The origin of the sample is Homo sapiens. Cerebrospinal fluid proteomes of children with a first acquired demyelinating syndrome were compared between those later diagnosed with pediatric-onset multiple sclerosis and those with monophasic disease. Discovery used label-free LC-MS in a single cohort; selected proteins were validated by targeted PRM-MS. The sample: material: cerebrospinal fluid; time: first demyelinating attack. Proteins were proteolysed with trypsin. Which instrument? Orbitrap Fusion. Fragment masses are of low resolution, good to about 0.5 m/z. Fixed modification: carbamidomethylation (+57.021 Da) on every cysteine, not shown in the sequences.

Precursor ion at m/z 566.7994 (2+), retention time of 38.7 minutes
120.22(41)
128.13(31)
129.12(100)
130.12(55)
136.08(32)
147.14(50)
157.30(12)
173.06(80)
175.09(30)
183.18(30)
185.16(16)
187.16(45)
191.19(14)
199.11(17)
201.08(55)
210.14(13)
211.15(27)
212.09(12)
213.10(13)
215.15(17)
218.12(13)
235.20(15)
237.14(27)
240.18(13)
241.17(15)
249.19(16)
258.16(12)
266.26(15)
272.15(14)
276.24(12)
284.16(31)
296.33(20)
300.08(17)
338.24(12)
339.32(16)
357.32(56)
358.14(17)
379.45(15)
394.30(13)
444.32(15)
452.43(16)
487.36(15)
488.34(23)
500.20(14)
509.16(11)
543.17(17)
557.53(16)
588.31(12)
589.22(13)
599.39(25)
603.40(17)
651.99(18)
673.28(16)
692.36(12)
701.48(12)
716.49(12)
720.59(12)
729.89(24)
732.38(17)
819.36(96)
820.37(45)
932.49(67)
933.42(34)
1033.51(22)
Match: VTISEDMPLK [0.99]
Modifications: none
Molecular formula: C49H85N11O17S
Calculated monoisotopic mass: 1131.5846 Da
Intensity explained: 45%
Taxon: Homo sapiens
Observed mass: 1131.584 Da
Residues the ladder does not order: P8-L9
Annotated peaks: 129.12 [y1-H2O+] | 147.14 [y1+] | 173.06 [a2+] | 183.18 [b2-H2O+] | 201.08 [b2+] | 339.32 [y3-H2O+] | 357.32 [y3+] | 358.14 [y3+ isotope] | 488.34 [y4+] | 603.40 [y5+] | 732.38 [y6+] | 819.36 [y7+] | 820.37 [y7+ isotope] | 932.49 [y8+] | 933.42 [y8+ isotope] | 1033.51 [y9+]